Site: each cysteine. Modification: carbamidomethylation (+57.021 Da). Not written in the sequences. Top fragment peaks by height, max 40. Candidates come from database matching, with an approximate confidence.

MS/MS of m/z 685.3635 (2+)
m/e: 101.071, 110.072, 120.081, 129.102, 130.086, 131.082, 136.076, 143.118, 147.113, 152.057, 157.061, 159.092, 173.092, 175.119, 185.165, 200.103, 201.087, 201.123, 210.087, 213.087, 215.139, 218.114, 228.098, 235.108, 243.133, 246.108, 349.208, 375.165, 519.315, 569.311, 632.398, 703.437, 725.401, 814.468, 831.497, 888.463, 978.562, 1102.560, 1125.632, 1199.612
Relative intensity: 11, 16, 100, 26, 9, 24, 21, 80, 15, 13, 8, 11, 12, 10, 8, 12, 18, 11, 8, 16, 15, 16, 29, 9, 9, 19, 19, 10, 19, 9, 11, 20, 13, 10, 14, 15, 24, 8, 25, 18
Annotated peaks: y1+ +K = 147.113 | y3+ +TT = 349.208 | y10+ = 1102.560 | y11+ +P = 1199.612 | y1-H2O+ = 129.102 | y1-NH3+ = 130.086 | a2+ = 143.118
Top hit: GLPDAPLEDITTK, probable, 90%
Mods: none | Elemental formula: C60H100N14O22 | Calculated monoisotopic mass: 1368.7137 Da | Mass error: -0.9 ppm | Bond coverage: 4 of 12 | Source protein: Int (I6LEP2) | Position in protein: 110-122 | Measured neutral mass: 1368.712 Da | Residues whose order the peaks leave open: G1-L2, D4-I10

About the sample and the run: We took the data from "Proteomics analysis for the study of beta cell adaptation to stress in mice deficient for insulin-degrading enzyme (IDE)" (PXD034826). The sample comes from Mus musculus. Sample details: strain: NOD; material: pancreatic islets. Digest: trypsin. Instrument: timsTOF. Fragment peaks have been charge-reduced to 1+ wherever their charge could be determined.